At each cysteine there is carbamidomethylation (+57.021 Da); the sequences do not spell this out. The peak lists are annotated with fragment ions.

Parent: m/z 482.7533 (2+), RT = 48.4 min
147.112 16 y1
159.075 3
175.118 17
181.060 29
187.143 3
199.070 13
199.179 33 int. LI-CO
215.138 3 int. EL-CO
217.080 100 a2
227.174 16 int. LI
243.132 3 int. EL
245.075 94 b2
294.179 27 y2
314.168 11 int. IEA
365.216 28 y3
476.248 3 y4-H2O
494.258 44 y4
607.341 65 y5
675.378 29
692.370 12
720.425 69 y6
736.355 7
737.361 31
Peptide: DELIEAFK, 0.98
Mods: none
Chemical formula: C44H69N9O15
Calculated mass: 963.4913 Da
Share of listed intensity explained: 78%
Backbone bonds with an ion: 6 of 7
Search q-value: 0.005
Precursor neutral mass: 963.492 Da
Order not fixed by the main ion series: D1-E2

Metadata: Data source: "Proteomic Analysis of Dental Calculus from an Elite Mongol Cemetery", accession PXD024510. Shotgun palaeoproteomics of ancient human dental calculus from Mongol-era elite individuals in permafrost burials was used to detect dietary proteins, especially milk proteins from yak, horse, cattle and sheep/goat. Calculus from 11 adult individuals was analysed, one run per individual, with no experimental groups. Sample conditions: organism: Homo sapiens; material: dental calculus (archaeological); extract: SP3 protein extraction, trypsin digest. enzyme=trypsin.